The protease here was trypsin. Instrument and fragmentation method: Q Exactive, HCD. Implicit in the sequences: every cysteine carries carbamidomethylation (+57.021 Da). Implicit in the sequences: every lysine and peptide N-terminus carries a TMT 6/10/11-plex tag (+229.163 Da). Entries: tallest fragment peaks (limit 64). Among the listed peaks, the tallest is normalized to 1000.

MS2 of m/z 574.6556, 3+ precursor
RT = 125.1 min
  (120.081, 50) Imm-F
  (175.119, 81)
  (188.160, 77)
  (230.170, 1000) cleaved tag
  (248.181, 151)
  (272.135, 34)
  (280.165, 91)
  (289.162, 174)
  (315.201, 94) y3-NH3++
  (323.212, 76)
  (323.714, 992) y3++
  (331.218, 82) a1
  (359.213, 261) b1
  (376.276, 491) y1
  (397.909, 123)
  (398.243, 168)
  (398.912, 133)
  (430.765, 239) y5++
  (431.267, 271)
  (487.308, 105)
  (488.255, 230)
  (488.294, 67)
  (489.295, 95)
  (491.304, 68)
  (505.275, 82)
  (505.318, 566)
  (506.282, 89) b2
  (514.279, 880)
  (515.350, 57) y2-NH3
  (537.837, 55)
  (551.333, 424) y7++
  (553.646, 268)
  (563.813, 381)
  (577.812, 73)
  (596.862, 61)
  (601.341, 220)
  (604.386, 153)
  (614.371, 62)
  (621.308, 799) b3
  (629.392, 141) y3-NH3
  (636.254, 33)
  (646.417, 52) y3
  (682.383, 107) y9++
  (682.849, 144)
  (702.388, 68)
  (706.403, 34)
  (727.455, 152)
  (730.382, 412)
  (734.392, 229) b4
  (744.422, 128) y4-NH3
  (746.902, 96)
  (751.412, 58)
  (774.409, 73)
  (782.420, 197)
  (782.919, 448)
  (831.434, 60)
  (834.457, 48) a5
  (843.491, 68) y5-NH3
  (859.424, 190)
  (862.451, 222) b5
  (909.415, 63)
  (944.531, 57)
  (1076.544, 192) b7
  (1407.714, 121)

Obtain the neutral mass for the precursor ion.
Mass (neutral) 1720.945 Da, computed as (m/z − 1.00728) × 3.

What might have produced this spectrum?
EFDLQVDNRK
Certainty: very high
Other candidates: none in contention

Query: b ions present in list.
b1, b2, b3, b4, b5 and b7.

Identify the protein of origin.
Laminin subunit gamma-2 (LAMC2, Q13753), residues 957 to 966.

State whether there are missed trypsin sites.
The peptide has 1, after R9.

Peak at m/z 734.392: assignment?
The annotation at m/z 734.392 is b4, which stands for the first 4 residues (EFDL), charge 1+.